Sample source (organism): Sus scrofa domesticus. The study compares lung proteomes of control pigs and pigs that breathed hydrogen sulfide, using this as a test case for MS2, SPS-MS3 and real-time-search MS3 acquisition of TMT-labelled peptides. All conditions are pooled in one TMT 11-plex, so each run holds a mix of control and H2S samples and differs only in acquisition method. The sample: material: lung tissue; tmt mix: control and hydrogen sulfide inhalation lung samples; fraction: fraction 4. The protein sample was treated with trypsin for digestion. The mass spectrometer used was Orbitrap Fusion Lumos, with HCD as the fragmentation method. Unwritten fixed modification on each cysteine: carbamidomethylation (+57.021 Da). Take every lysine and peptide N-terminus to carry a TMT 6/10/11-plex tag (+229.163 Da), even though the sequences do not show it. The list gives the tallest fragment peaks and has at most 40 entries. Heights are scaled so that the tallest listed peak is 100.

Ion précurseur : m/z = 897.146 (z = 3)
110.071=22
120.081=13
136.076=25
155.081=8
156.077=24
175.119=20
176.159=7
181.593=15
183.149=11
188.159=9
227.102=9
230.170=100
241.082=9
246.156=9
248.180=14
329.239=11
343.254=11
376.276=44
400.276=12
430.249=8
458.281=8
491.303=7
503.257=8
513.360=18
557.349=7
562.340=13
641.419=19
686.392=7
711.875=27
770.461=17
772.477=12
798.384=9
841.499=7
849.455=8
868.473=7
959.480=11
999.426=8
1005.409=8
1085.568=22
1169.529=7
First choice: AELGERPEPVDFSFNPLADK (high)
Modifications: only the fixed ones | Molecular formula: C116[13C]8H191N27[15N]2O37 | Protein's organism: Sus scrofa | Precursor neutral mass: 2688.416 Da | Order taken from the database: A1-E2, L3-D11, F12-N15, P16-L17
Peak assignments: 120.081 = F immonium; 230.170 = tag ion; 246.156 = y2++; 376.276 = y1; 430.249 = b2; 491.303 = y2; 562.340 = y3; 711.875 = b11++; 772.477 = y5; 868.473 = b6-NH3; 959.480 = b15++